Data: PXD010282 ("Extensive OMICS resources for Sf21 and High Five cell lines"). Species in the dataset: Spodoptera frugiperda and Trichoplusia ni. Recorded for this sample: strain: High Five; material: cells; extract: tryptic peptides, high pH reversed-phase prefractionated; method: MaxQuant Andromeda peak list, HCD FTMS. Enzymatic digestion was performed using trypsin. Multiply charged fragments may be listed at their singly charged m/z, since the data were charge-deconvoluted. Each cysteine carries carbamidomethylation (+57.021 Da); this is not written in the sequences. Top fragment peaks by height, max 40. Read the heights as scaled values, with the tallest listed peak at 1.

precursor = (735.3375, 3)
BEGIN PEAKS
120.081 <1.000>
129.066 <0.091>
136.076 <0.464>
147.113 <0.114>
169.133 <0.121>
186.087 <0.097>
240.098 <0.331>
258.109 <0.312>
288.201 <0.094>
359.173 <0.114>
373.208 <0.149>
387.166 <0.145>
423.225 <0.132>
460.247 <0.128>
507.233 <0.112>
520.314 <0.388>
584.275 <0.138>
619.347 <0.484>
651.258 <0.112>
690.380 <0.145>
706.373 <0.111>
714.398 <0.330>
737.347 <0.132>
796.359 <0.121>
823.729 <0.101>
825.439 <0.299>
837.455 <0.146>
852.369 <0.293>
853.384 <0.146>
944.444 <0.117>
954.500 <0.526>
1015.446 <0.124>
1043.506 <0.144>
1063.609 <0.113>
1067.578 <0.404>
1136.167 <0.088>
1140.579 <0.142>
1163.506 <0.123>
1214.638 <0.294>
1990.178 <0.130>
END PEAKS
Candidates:
#1 FEVHAPDFVFYDYNSPEK (0.90)
Precursor error: +0.4 ppm
Explained intensity: 31%
Bond coverage: 8 of 17
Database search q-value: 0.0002
Protein: Protein-lysine N-methyltransferase LOC113504911 (LOC113504911, A0A7E5WR27)
Position in protein: 111-128
Precursor neutral mass: 2202.991 Da
Stretches of unproven order: F1-A5, P6-D7, F8-F10, Y13-N14, P16-E17
Assigned peaks: 120.081: imm F, 136.076: imm Y, 852.369: y7, 373.208: y3, 584.275: b5, 737.347: y6, 460.247: y4, 1015.446: y8, 796.359: b7, 147.113: y1